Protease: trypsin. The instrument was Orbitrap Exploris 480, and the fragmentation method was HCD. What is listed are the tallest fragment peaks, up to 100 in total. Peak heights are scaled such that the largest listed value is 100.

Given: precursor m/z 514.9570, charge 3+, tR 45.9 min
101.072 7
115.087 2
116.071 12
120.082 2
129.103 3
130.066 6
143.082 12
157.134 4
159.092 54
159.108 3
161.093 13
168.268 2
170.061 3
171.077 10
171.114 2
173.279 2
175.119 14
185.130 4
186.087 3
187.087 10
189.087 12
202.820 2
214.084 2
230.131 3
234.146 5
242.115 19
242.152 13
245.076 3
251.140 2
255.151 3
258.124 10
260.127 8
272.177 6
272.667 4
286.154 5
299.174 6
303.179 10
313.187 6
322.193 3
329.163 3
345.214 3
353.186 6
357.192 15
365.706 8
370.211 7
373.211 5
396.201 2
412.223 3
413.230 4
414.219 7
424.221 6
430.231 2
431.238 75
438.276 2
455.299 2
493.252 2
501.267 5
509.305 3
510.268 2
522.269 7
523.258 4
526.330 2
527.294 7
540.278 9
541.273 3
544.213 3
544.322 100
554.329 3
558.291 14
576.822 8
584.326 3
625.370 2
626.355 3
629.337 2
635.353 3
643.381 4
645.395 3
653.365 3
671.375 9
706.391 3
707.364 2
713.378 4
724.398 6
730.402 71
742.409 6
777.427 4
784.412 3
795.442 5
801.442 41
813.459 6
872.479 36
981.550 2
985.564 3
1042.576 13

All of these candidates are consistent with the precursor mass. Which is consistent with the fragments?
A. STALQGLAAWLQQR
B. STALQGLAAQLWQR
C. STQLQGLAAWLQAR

Answer: A

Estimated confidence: almost certain
Interpreted peaks:
| m/z | ion |
|---|---|
| 175.119 | y_1+ +R |
| 303.179 | y_2+ +Q |
| 431.238 | y_3+ +Q |
| 544.322 | y_4+ +L |
| 272.667 | y_4++ |
| 730.402 | y_5+ +W |
| 365.706 | y_5++ |
| 801.442 | y_6+ +A |
| 872.479 | y_7+ +A |
| 985.564 | y_8+ +L |
| 1042.576 | y_9+ +G |
| 189.087 | b_2+ +ST |
| 260.127 | b_3+ +A |
| 373.211 | b_4+ +L |
| 501.267 | b_5+ +Q |
| 558.291 | b_6+ +G |
| 671.375 | b_7+ +L |
| 742.409 | b_8+ +A |
| 813.459 | b_9+ +A |
| 286.154 | y_2-NH3+ |
| 413.230 | y_3-H2O+ |
| 527.294 | y_4-NH3+ |
| 713.378 | y_5-NH3+ |
| 357.192 | y_5-NH3++ |
| 784.412 | y_6-NH3+ |
| 171.077 | b_2-H2O+ |
| 242.115 | b_3-H2O+ |
| 540.278 | b_6-H2O+ |
| 653.365 | b_7-H2O+ |
| 724.398 | b_8-H2O+ |
| 795.442 | b_9-H2O+ |
| 161.093 | a_2+ |
| 345.214 | a_4+ |
| 643.381 | a_7+ |
| 115.087 | int(AA-CO) |
| 143.082 | int(AA) |
| 157.134 | int(AL-CO) |
| 171.114 | int(GL) |
| 185.130 | int(AL) |
| 186.087 | int(QG) |
| 230.131 | int(AW-CO) |
| 242.152 | int(LQ) |
| 258.124 | int(AW) |
| 299.174 | int(LQG) |
| 313.187 | int(ALQ) |
| 329.163 | int(AAW) |
| 370.211 | int(LQQ) |
| 101.072 | Imm-Q |
| 159.092 | Imm-W |